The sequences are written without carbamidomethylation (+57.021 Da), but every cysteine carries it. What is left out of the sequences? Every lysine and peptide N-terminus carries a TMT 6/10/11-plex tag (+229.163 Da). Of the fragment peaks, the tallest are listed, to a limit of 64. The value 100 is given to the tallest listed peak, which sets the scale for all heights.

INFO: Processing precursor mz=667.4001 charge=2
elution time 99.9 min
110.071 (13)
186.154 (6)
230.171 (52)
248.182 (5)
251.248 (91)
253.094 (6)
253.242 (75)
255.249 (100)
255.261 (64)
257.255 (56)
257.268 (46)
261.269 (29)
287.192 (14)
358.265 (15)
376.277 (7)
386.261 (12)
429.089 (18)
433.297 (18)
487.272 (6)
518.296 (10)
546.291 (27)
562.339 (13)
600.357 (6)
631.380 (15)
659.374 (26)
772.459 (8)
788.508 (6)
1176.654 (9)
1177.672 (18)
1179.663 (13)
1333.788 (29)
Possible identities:
#1 GVCLIEGK | 99%
Molecular formula: C53[13C]8H106N12[15N]2O16S
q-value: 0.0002
From protein: Protein odr-4 homolog (A0A3Q2EBJ9)
Residues: 210-217
Taxon: Cyprinodon variegatus
Measured neutral mass: 1332.786 Da
Order not fixed by the main ion series: none
Explained peaks: 230.171: tag ion; 287.192: b1+; 358.265: a2+; 376.277: y1+; 386.261: b2+; 433.297: y2+; 518.296: a3+; 546.291: b3+; 562.339: y3+; 631.380: a4+; 659.374: b4+; 772.459: b5+; 788.508: y5+; 1333.788: prec+

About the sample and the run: Origin (species): Cyprinodon variegatus. The sample: run type: fraction series; material: liver; sex: male; TMT mix: 5 ethinyl estradiol 100 ng/L pools and 5 solvent control (DMSO) pools; time: 7 days exposure. Protein digestion was performed with trypsin. Spectrometer: LTQ Orbitrap Elite.